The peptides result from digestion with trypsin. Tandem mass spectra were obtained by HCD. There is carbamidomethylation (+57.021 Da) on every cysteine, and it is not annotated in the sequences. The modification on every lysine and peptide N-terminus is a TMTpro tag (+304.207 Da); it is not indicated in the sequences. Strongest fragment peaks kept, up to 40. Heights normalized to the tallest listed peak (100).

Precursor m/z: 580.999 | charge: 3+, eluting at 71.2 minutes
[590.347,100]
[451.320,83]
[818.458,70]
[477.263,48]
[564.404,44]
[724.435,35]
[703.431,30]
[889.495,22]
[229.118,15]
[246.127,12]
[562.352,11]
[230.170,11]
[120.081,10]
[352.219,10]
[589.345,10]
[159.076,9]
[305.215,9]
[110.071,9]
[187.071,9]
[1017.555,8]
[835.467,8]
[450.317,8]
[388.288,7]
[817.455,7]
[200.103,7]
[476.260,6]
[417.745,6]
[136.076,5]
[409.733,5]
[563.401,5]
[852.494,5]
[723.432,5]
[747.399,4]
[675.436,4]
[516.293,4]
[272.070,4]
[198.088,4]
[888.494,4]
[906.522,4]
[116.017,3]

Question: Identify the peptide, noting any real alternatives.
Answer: GDILDAQCLK
Confidence: very strong
Next best: none

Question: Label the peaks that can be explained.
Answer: 159.076 internal-DA-CO | 187.071 internal-DA | 200.103 internal-AQ | 229.118 internal-DI | 305.215 tag ion | 451.320 y1 | 477.263 b2 | 562.352 a3 | 564.404 y2 | 590.347 b3 | 675.436 a4 | 703.431 b4 | 724.435 y3 | 818.458 b5 | 835.467 y4-NH3 | 852.494 y4 | 889.495 b6 | 1017.555 b7